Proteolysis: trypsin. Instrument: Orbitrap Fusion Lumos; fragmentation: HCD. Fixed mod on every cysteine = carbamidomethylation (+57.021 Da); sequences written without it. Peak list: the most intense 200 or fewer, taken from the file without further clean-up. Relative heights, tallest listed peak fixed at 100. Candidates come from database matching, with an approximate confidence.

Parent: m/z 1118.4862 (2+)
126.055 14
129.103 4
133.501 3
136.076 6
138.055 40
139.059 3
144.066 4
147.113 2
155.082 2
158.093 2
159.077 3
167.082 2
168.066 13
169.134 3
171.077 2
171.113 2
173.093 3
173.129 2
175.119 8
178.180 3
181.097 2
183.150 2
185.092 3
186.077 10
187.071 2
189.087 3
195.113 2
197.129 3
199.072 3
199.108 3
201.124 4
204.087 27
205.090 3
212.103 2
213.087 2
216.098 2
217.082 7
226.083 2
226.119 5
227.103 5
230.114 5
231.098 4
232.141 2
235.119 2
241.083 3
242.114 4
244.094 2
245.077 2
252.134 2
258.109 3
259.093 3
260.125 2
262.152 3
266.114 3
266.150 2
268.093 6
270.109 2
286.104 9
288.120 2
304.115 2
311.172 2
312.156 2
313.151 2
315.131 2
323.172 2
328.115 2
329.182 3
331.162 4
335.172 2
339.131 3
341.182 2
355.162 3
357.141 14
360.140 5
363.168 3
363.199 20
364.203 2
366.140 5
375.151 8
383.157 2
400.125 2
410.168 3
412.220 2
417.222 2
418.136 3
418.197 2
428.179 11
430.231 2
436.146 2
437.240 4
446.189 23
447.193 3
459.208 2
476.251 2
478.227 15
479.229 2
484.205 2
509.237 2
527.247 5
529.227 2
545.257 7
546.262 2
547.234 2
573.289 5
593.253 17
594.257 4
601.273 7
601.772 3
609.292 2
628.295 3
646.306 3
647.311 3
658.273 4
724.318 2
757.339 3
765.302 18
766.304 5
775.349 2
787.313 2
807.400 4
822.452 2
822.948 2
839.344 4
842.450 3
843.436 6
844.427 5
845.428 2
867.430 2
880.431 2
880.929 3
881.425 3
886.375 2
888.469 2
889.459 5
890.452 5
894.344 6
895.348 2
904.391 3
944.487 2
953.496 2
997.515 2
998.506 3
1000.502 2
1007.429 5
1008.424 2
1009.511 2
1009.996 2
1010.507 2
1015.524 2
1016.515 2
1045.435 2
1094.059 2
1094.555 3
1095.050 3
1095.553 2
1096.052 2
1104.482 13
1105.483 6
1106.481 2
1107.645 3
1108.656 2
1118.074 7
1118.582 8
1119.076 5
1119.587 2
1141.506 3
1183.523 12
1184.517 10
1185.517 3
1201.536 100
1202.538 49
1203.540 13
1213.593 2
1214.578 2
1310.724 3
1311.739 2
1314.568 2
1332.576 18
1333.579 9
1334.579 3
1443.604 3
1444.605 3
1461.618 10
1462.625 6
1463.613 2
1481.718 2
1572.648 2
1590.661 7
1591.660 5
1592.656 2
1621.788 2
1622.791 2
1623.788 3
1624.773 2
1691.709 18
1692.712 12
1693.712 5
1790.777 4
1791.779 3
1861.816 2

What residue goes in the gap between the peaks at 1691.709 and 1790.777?
The residue mass of valine (V) is 99.068, which matches the gap of 99.068.

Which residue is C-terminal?
Arginine, i.e. R.

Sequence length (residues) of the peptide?
A total of 21 residues.

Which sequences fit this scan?
DTSAAVTEEMPPLEGDDDTSR
Assignment confidence: near certain

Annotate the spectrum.
175.119 is y1 +R | 262.152 is y2 +S | 363.199 is y3 +T | 478.227 is y4 +D | 593.253 is y5 +D | 765.302 is y7 +GD | 894.344 is y8 +E | 1007.429 is y9 +L | 1104.482 is y10 +P | 1201.536 is y11 +P | 601.273 is y11++ | 1332.576 is y12 +M | 1461.618 is y13 +E | 1590.661 is y14 +E | 1691.709 is y15 +T | 1790.777 is y16 +V | 1861.816 is y17 +A | 217.082 is b2 +DT | 304.115 is b3 +S | 375.151 is b4 +A | 446.189 is b5 +A | 545.257 is b6 +V | 646.306 is b7 +T | 775.349 is b8 +E | 904.391 is b9 +E | 158.093 is y1-NH3 | 1183.523 is y11-H2O | 1314.568 is y12-H2O | 658.273 is y12-NH3++ | 1443.604 is y13-H2O | 1572.648 is y14-H2O | 199.072 is b2-H2O | 286.104 is b3-H2O | 357.141 is b4-H2O | 428.179 is b5-H2O | 527.247 is b6-H2O | 628.295 is b7-H2O | 757.339 is b8-H2O | 886.375 is b9-H2O | 189.087 is a2 | 418.197 is a5 | 159.077 is int(SA) | 171.113 is int(AV) | 173.129 is int(VT-CO) | 187.071 is int(EG) | 195.113 is int(PP) | 201.124 is int(VT) | 212.103 is int(SAA-H2O) | 213.087 is int(TE-H2O) | 230.114 is int(SAA) | 231.098 is int(TE) | 241.083 is int(EE-H2O) | 242.114 is int(TSA-H2O) | 259.093 is int(EE) | 260.125 is int(TSA) | 329.182 is int(SAAV) | 331.162 is int(TSAA) | 360.140 is int(TEE) | 437.240 is int(PPLE) | 459.208 is int(VTEE) | 609.292 is int(PPLEGD) | 364.203 is y3 M+1 | 447.193 is b5 M+1 | 479.229 is y4 M+1 | 546.262 is b6 M+1 | 594.257 is y5 M+1 | 601.772 is y11++ M+1 | 647.311 is b7 M+1 | 766.304 is y7 M+1 | 895.348 is y8 M+1 | 1008.424 is y9 M+1 | 1105.483 is y10 M+1 | 1106.481 is y10 M+2 | 1184.517 is y11-H2O M+1 | 1185.517 is y11-H2O M+2 | 1202.538 is y11 M+1 | 1203.540 is y11 M+2 | 1333.579 is y12 M+1 | 1334.579 is y12 M+2 | 1444.605 is y13-H2O M+1 | 1462.625 is y13 M+1 | 1591.660 is y14 M+1 | 1592.656 is y14 M+2 | 1692.712 is y15 M+1 | 1693.712 is y15 M+2 | 1791.779 is y16 M+1

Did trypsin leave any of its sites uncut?
Zero.

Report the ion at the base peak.
Peak m/z 1201.536 -> y11: the last 11 residues (PPLEGDDDTSR), charge 1+.

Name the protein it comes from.
Putative heat shock protein HSP 90-alpha A4 (HSP90AA4P, Q58FG1, Homo sapiens), residues 395 to 415 (shared; other genes: 2).

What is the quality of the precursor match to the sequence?
The m/z calculates to 1118.4815, so the error is +4.2 ppm.